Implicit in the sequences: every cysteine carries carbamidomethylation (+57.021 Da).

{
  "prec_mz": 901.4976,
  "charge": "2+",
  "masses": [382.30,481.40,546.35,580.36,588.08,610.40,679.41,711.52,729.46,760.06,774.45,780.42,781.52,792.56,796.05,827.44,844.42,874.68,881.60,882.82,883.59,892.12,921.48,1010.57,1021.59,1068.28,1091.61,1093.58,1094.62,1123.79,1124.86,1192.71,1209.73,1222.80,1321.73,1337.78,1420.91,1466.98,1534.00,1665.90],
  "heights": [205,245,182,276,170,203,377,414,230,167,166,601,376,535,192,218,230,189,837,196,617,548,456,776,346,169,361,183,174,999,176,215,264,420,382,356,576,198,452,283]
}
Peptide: K[Label:13C(6)15N(2)]AQEDVLEGLTEVLNK[Label:13C(6)15N(2)] (prob. 99%)
Explained intensity: 70%
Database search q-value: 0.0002
Taxon: Staphylococcus aureus
Order taken from the database: A2-Q3, G9-L10, N15-K16
Fragment matches:
382.30 → y3 +LNK[Label:13C(6)15N(2)]
481.40 → y4 +V
610.40 → y5 +E
711.52 → y6 +T
881.60 → y8 +GL
1010.57 → y9 +E
1123.79 → y10 +L
1222.80 → y11 +V
1337.78 → y12 +D
1466.98 → y13 +E
1665.90 → y15 +AQ
580.36 → b5
679.41 → b6 +V
792.56 → b7 +L
921.48 → b8 +E
1091.61 → b10 +GL
546.35 → b10++
1192.71 → b11 +T
1321.73 → b12 +E
1420.91 → b13 +V
1534.00 → b14 +L
774.45 → b7-H2O
588.08 → b11-H2O++
892.12 → prec-H2O++
1124.86 → y10 isotope

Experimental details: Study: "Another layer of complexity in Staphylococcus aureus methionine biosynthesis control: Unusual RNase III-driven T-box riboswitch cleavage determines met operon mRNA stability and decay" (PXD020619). Species of origin: Staphylococcus aureus subsp. aureus str. Newman. The sample: strain: Newman; material: cells; medium: chemically defined medium without methionine; treatment: methionine addition after methionine deprivation; dose: 10 mM methionine. Digestion enzyme: trypsin. Fragment m/z values are accurate only to about 0.5.